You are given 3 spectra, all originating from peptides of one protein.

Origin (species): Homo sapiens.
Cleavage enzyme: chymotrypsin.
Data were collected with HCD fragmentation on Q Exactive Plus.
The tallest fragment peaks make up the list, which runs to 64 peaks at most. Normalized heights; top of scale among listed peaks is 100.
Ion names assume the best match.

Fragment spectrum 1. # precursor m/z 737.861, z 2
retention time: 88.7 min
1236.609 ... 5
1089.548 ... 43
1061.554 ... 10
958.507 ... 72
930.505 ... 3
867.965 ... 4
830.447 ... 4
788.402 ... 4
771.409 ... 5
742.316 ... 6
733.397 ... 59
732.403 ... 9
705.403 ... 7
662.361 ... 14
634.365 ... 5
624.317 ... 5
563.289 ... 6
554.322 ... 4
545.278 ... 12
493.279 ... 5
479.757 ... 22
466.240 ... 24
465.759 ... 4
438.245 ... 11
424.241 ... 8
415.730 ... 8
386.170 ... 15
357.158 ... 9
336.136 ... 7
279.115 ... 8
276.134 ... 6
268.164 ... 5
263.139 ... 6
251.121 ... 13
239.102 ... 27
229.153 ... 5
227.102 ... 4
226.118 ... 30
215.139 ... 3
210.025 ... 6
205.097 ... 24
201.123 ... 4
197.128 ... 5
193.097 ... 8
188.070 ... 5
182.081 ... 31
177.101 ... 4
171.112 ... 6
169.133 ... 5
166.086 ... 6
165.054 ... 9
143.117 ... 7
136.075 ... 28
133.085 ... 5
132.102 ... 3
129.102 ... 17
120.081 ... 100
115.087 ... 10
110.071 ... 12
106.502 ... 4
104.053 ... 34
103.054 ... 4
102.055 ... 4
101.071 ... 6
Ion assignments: y_1 at 182.08, y_2 at 239.10, y_3 at 386.17, y_6 at 742.32, b_2 at 171.11, b_5 at 466.24, b_6 at 563.29, b_7 at 662.36, b_8 at 733.40, b_9 at 830.45, b_9²⁺ at 415.73, b_10 at 958.51, b_10²⁺ at 479.76, b_11 at 1089.55, b_11²⁺ at 545.28, b_12 at 1236.61, a_2 at 143.12, a_5 at 438.25, a_7 at 634.37, a_8 at 705.40, a_11 at 1061.55, int. PV-CO at 169.13, int. FG-CO at 177.10, int. PV at 197.13, int. LS at 201.12, int. FG at 205.10, int. PQ at 226.12, int. MF-CO at 251.12, int. PVA at 268.16, int. MF at 279.12, int. MFG at 336.14, int. PQM at 357.16, int. PVAPQ at 493.28, int. PVAPQM at 624.32, Q immonium at 101.07, M immonium at 104.05, H immonium at 110.07, F immonium at 120.08, Y immonium at 136.08
Sequence: GLSAHPVAPQMFGY
Assignment confidence: near certain, 99%
Other candidates: none

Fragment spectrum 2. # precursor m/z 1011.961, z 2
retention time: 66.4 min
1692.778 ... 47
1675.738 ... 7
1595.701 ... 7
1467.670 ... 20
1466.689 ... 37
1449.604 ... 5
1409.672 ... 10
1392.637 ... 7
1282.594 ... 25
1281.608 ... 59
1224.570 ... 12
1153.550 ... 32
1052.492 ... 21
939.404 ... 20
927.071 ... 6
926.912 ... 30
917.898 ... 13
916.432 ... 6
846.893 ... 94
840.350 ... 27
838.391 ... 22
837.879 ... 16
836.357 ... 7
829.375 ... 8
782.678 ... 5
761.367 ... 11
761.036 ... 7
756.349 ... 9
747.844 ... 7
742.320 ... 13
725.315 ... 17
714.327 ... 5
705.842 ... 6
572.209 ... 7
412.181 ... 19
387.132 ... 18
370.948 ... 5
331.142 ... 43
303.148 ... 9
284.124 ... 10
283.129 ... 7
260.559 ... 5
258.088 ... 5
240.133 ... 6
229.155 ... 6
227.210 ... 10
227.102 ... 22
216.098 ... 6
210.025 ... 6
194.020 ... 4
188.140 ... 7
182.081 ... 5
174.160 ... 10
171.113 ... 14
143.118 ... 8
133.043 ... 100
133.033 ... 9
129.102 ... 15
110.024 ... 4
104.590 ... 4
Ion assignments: y_1 at 182.08, y_2 at 283.13, y_6 at 725.32, y_7 at 840.35, y_8 at 939.40, y_9 at 1052.49, y_10 at 1153.55, y_11 at 1224.57, y_12 at 1281.61, y_13 at 1409.67, y_14 at 1466.69, y_15 at 1595.70, y_16 at 1692.78, y_16²⁺ at 846.89, y_17²⁺ at 926.91, b_2 at 171.11, b_3 at 331.14, b_7 at 742.32, y_13-NH3 at 1392.64, y_16-NH3 at 1675.74, y_16-H2O²⁺ at 837.88, y_16-NH3²⁺ at 838.39, y_17-H2O²⁺ at 917.90, b_15-NH3²⁺ at 747.84, a_2 at 143.12, a_3 at 303.15, a_7 at 714.33, int. NT at 216.10, int. PE at 227.10, int. C(+57.02)P at 258.09, int. PEG at 284.12, int. C(+57.02)PE at 387.13, int. PEGQ at 412.18, C(cam) immonium at 133.04
Sequence: GLC(+57.02)PEGQGATLVDRGDNTY
Assignment confidence: near certain, 99%
Other candidates: none

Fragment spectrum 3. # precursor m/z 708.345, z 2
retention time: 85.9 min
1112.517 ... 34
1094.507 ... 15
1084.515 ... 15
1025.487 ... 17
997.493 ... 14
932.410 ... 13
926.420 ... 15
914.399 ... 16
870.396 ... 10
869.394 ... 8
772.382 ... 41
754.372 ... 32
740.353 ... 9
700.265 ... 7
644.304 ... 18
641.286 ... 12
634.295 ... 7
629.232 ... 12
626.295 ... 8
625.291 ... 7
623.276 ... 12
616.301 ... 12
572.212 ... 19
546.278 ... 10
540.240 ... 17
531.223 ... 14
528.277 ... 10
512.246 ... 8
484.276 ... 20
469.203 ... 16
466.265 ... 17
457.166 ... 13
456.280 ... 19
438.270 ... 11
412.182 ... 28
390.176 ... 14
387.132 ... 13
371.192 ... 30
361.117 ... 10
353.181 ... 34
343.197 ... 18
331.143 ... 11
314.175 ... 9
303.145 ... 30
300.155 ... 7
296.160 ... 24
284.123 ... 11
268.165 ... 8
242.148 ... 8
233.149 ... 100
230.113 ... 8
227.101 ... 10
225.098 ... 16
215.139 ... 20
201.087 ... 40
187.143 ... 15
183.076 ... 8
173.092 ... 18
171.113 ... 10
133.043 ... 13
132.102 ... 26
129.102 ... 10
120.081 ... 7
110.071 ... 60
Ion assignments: y_1 at 132.10, y_2 at 233.15, y_8 at 772.38, y_9 at 932.41, b_2 at 201.09, b_3 at 314.18, b_4 at 371.19, b_5 at 484.28, b_6 at 644.30, b_8 at 870.40, y_2-H2O at 215.14, y_4-H2O at 343.20, y_6-H2O at 528.28, y_8-H2O at 754.37, y_9-H2O at 914.40, y_11-H2O at 1084.52, b_2-H2O at 183.08, b_3-H2O at 296.16, b_4-H2O at 353.18, b_5-H2O at 466.27, b_6-H2O at 626.30, a_2 at 173.09, a_5 at 456.28, int. LG at 171.11, int. PE at 227.10, int. GAT at 230.11, int. ALG at 242.15, int. PEG at 284.12, int. GLC(+57.02) at 331.14, int. C(+57.02)PE at 387.13, int. PEGQ at 412.18, int. PEGQG at 469.20, int. PEGQGA at 540.24, C(cam) immonium at 133.04
Sequence: EALGLC(+57.02)PEGQGATL
Assignment confidence: near certain, 99%
Other candidates: none

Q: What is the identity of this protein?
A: Sterol carrier protein 2 (SCP2, P22307).

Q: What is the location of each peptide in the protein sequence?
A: GLSAHPVAPQMFGY (152-165), EALGLCPEGQGATL (317-330), GLCPEGQGATLVDRGDNTY (320-338).

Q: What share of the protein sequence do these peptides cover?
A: 36 of 547 amino acid residues (7%).